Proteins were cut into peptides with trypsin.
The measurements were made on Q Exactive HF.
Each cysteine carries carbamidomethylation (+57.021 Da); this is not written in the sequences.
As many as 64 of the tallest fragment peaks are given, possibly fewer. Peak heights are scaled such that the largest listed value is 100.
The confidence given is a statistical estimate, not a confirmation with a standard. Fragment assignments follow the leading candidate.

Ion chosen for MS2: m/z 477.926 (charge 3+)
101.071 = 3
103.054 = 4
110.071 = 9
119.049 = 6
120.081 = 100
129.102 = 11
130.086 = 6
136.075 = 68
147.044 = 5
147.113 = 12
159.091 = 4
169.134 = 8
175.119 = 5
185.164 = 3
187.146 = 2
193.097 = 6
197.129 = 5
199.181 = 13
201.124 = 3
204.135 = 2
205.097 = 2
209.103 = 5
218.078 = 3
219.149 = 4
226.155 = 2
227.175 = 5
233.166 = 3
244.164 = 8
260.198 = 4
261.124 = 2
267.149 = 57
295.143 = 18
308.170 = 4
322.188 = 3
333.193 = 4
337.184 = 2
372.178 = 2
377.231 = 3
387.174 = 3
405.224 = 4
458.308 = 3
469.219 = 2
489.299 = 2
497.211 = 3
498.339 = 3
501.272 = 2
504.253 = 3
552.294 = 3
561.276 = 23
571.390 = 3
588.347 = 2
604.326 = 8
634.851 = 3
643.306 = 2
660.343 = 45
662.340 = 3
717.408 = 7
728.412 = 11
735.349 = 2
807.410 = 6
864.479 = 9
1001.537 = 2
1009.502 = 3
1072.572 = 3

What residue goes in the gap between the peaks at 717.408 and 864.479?
A gap of 147.071 fits phenylalanine (F), residue mass 147.068.

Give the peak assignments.
Q immonium 101.071, H immonium 110.071, F immonium 120.081, y1-H2O+ 129.102, y1-NH3+ 130.086, Y immonium 136.075, y1+ 147.113, int. PV-CO 169.134, int. PV 197.129, int. AH 209.103, y2+ 260.198, b2+ 261.124, int. VAH 308.170, int. PVAH 405.224, y4+ 489.299, y8++ 501.272, int. PVAHF 552.294, y5+ 604.326, y11++ 634.851, y6+ 717.408, y7+ 864.479, y8+ 1001.537, y9+ 1072.572

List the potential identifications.
YPVAHFIDQTLK
Certainty: very strong, 99%

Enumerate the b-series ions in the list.
b2.